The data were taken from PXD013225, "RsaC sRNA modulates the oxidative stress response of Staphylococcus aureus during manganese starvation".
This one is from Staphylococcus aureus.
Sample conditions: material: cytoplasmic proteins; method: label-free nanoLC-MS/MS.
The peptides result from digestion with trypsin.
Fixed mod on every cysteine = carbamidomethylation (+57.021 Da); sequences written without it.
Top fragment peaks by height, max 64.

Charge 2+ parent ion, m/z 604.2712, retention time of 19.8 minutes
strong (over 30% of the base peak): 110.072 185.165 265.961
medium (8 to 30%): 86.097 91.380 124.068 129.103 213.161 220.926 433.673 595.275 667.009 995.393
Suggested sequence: VIEHDQNHTD
Estimated confidence: 60%
Competing matches: none of these 40%
Neutral mass: 1206.528 Da
Explained peaks: {"immonium L/I": 86.097, "immonium H": 110.072, "a2": 185.165, "b2": 213.161, "y7(2+)": 433.673, "p-H2O(2+)": 595.275, "y8": 995.393}